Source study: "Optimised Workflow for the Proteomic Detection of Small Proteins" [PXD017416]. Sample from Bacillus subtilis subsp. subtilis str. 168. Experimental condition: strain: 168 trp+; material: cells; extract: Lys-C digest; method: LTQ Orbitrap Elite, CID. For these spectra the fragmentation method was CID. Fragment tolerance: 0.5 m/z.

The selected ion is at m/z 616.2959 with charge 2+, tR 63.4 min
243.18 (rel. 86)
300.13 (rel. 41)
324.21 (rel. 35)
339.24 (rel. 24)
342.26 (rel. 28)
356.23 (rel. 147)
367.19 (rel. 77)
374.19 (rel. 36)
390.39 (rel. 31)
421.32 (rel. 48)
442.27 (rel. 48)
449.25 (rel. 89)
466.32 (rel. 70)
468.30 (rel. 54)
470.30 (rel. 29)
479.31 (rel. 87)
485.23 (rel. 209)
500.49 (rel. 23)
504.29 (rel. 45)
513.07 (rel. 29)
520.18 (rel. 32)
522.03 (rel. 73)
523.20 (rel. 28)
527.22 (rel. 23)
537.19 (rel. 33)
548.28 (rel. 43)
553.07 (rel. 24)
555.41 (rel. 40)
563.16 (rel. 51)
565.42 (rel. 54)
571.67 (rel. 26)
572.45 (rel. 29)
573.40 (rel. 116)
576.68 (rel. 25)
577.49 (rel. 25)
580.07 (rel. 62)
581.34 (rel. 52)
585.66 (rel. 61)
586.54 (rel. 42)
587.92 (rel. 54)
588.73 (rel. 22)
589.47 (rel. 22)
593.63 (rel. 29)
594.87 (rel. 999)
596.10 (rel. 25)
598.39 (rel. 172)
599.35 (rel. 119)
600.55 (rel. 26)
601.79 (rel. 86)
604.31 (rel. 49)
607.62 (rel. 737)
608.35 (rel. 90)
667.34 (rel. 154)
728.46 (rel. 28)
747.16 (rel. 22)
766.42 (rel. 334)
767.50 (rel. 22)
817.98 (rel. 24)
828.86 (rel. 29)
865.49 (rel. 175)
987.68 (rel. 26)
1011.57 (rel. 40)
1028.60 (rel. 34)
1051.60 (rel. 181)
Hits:
1. [+43.0058]-HWVVYNADGK: 0.85
PTMs: carbamylation on the N-terminus
Monoisotopic mass: 1230.5782 Da
Precursor mass error: -0.7 ppm
Bonds covered: 6 of 9
Protein: Aldose 1-epimerase (galM, P39840)
Stretches of unproven order: N6-D8, G9-K10
Labelled peaks:
243.18 (rel. 86) = n/a
300.13 (rel. 41) = n/a
324.21 (rel. 35) = n/a
339.24 (rel. 24) = a2
342.26 (rel. 28) = n/a
356.23 (rel. 147) = n/a
367.19 (rel. 77) = b2
374.19 (rel. 36) = n/a
390.39 (rel. 31) = n/a
421.32 (rel. 48) = n/a
442.27 (rel. 48) = n/a
449.25 (rel. 89) = b3-NH3
466.32 (rel. 70) = b3
468.30 (rel. 54) = n/a
470.30 (rel. 29) = n/a
479.31 (rel. 87) = n/a
485.23 (rel. 209) = n/a
500.49 (rel. 23) = n/a
504.29 (rel. 45) = y5
513.07 (rel. 29) = n/a
520.18 (rel. 32) = n/a
522.03 (rel. 73) = n/a
523.20 (rel. 28) = n/a
527.22 (rel. 23) = n/a
537.19 (rel. 33) = n/a
548.28 (rel. 43) = n/a
553.07 (rel. 24) = n/a
555.41 (rel. 40) = n/a
563.16 (rel. 51) = n/a
565.42 (rel. 54) = b4
571.67 (rel. 26) = n/a
572.45 (rel. 29) = n/a
573.40 (rel. 116) = n/a
576.68 (rel. 25) = n/a
577.49 (rel. 25) = n/a
580.07 (rel. 62) = n/a
581.34 (rel. 52) = n/a
585.66 (rel. 61) = n/a
586.54 (rel. 42) = n/a
587.92 (rel. 54) = n/a
588.73 (rel. 22) = n/a
589.47 (rel. 22) = n/a
593.63 (rel. 29) = n/a
594.87 (rel. 999) = n/a
596.10 (rel. 25) = n/a
598.39 (rel. 172) = n/a
599.35 (rel. 119) = n/a
600.55 (rel. 26) = n/a
601.79 (rel. 86) = n/a
604.31 (rel. 49) = n/a
607.62 (rel. 737) = parent-H2O 2+
608.35 (rel. 90) = n/a
667.34 (rel. 154) = y6
728.46 (rel. 28) = b5
747.16 (rel. 22) = n/a
766.42 (rel. 334) = y7
767.50 (rel. 22) = y7 13C
817.98 (rel. 24) = n/a
828.86 (rel. 29) = n/a
865.49 (rel. 175) = y8
987.68 (rel. 26) = n/a
1011.57 (rel. 40) = n/a
1028.60 (rel. 34) = b8
1051.60 (rel. 181) = y9